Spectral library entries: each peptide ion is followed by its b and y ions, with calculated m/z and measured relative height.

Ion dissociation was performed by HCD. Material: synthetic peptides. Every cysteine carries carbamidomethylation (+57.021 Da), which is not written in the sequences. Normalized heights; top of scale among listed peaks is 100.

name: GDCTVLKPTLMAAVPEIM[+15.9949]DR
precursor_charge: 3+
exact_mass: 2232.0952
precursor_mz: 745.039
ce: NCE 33
peakList:
- [173.0557, 4.9, "b2+"]
- [175.1190, 52.8, "y1+"]
- [290.1459, 2.3, "y2+"]
- [388.6840, 25.8, "y6++"]
- [550.2654, 9.5, "y4+"]
- [631.3176, 5.0, "y11++"]
- [679.3079, 7.7, "y5+"]
- [730.3678, 3.6, "y13++"]
- [776.3607, 100.0, "y6+"]
- [875.4291, 10.1, "y7+"]
- [946.4662, 8.0, "y8+"]
- [1029.9990, 7.0, "b19++"]
- [1261.6279, 3.3, "y11+"]
- [1287.6436, 2.7, "b12+"]

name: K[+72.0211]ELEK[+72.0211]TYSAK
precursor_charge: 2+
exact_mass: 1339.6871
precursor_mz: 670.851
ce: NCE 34
peakList:
- [147.1128, 100.0, "y1+"]
- [218.1499, 12.0, "y2+"]
- [305.1819, 14.2, "y3+"]
- [330.1660, 36.2, "b2+"]
- [443.2500, 15.2, "b3+"]
- [468.2453, 14.3, "y4+"]
- [569.2930, 17.2, "y5+"]
- [769.4091, 10.4, "y6+"]
- [772.4087, 17.1, "b5+"]
- [873.4564, 9.7, "b6+"]
- [898.4517, 10.3, "y7+"]
- [1011.5357, 20.1, "y8+"]
- [1036.5198, 9.8, "b7+"]
- [1123.5518, 9.2, "b8+"]
- [1140.5782, 5.6, "y9+"]

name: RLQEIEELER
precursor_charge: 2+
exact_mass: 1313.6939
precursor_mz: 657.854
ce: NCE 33
peakList:
- [175.1190, 100.0, "y1+"]
- [417.2456, 23.4, "y3+"]
- [527.2936, 13.6, "b4+"]
- [546.2882, 17.1, "y4+"]
- [675.3308, 5.4, "y5+"]
- [769.4203, 24.0, "b6+"]
- [788.4149, 15.8, "y6+"]
- [898.4629, 49.9, "b7+"]
- [917.4575, 10.7, "y7+"]
- [1011.5469, 16.3, "b8+"]
- [1045.5160, 16.3, "y8+"]
- [1140.5895, 40.1, "b9+"]
- [1158.6001, 28.4, "y9+"]

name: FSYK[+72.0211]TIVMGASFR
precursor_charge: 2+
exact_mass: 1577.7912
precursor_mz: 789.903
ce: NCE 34
peakList:
- [175.1190, 15.9, "y1+"]
- [235.1077, 9.4, "b2+"]
- [322.1874, 3.6, "y2+"]
- [398.1711, 1.4, "b3+"]
- [409.2194, 6.0, "y3+"]
- [480.2565, 3.7, "y4+"]
- [537.2780, 29.0, "y5+"]
- [591.3210, 1.0, "y10++"]
- [598.2871, 2.3, "b4+"]
- [668.3185, 42.6, "y6+"]
- [699.3348, 4.2, "b5+"]
- [767.3868, 59.9, "y7+"]
- [880.4709, 47.6, "y8+"]
- [981.5186, 100.0, "y9+"]
- [1181.6348, 34.4, "y10+"]
- [1344.6980, 9.8, "y11+"]
- [1431.7301, 3.5, "y12+"]

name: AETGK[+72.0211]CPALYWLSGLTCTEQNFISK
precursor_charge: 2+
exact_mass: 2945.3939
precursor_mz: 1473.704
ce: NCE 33
peakList:
- [147.1128, 18.9, "y1+"]
- [234.1448, 99.1, "y2+"]
- [302.1347, 39.9, "b3+"]
- [347.2289, 39.2, "y3+"]
- [494.2973, 43.8, "y4+"]
- [559.2722, 100.0, "b5+"]
- [608.3402, 80.1, "y5+"]
- [736.3988, 85.0, "y6+"]
- [865.4414, 27.9, "y7+"]
- [966.4891, 60.3, "y8+"]

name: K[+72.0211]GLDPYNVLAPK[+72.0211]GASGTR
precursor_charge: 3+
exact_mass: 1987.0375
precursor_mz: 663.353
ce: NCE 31
peakList:
- [175.1190, 15.1, "y1+"]
- [258.1448, 3.2, "b2+"]
- [292.1579, 0.6, "b5++"]
- [371.2289, 3.6, "b3+"]
- [373.6896, 3.9, "b6++"]
- [374.7010, 1.9, "y7++"]
- [420.2201, 5.0, "y4+"]
- [423.2274, 54.5, "y8++"]
- [430.7111, 15.3, "b7++"]
- [458.7460, 15.3, "y9++"]
- [480.2453, 10.0, "b8++"]
- [486.2558, 14.4, "b4+"]
- [491.2572, 4.9, "y5+"]
- [536.7873, 0.9, "b9++"]
- [548.2787, 26.6, "y6+"]
- [572.3058, 1.0, "b10++"]
- [583.3086, 12.6, "b5+"]
- [620.8323, 1.3, "b11++"]
- [746.3719, 9.8, "b6+"]
- [748.3948, 9.3, "y7+"]
- [749.4010, 2.2, "b13++"]
- [845.4476, 100.0, "y8+"]
- [860.4149, 29.3, "b7+"]
- [907.4702, 1.2, "b17++"]
- [916.4847, 32.1, "y9+"]
- [959.4833, 23.7, "b8+"]
- [1029.5687, 13.1, "y10+"]
- [1072.5674, 1.6, "b9+"]
- [1128.6372, 3.2, "y11+"]
- [1143.6045, 2.9, "b10+"]
- [1242.6801, 2.1, "y12+"]

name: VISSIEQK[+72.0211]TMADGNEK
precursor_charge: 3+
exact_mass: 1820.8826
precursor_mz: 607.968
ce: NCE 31
peakList:
- [147.1128, 59.2, "y1+"]
- [213.1598, 69.1, "b2+"]
- [276.1554, 20.6, "y2+"]
- [300.1918, 5.2, "b3+"]
- [382.6658, 8.2, "y7++"]
- [387.2238, 12.0, "b4+"]
- [390.1983, 13.5, "y3+"]
- [447.2198, 30.7, "y4+"]
- [479.2662, 7.6, "b8++"]
- [500.3079, 13.0, "b5+"]
- [533.2477, 13.1, "y9++"]
- [562.2467, 46.4, "y5+"]
- [597.2770, 8.7, "y10++"]
- [629.3505, 9.0, "b6+"]
- [633.2839, 100.0, "y6+"]
- [688.3423, 1.3, "b12++"]
- [757.4091, 8.4, "b7+"]
- [764.3243, 50.1, "y7+"]
- [865.3720, 83.0, "y8+"]
- [957.5251, 2.1, "b8+"]
- [1058.5729, 0.4, "b9+"]
- [1065.4882, 18.0, "y9+"]
- [1193.5466, 3.9, "y10+"]
- [1322.5892, 8.6, "y11+"]
- [1609.7374, 0.6, "y14+"]

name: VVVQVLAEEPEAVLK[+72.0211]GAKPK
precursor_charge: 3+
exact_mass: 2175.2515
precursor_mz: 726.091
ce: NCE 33
peakList:
- [147.1128, 23.7, "y1+"]
- [199.1441, 86.5, "b2+"]
- [244.1656, 38.8, "y2+"]
- [298.2125, 12.2, "b3+"]
- [372.2605, 10.4, "y3+"]
- [407.2633, 4.9, "y7++"]
- [426.2711, 21.3, "b4+"]
- [500.3191, 27.8, "y5+"]
- [525.3395, 11.5, "b5+"]
- [605.3637, 52.3, "y11++"]
- [669.8850, 11.1, "y12++"]
- [700.4352, 20.5, "y6+"]
- [734.4063, 17.0, "y13++"]
- [769.9249, 29.1, "y14++"]
- [813.5193, 26.3, "y7+"]
- [826.4669, 33.0, "y15++"]
- [876.0011, 12.0, "y16++"]
- [912.5877, 15.1, "y8+"]
- [967.5459, 5.0, "b9+"]
- [983.6248, 14.5, "y9+"]
- [989.5646, 3.8, "y18++"]
- [1112.6674, 5.0, "y10+"]
- [1209.7201, 100.0, "y11+"]
- [1338.7627, 20.0, "y12+"]
- [1467.8053, 16.6, "y13+"]
- [1538.8424, 18.5, "y14+"]
- [1651.9265, 5.1, "y15+"]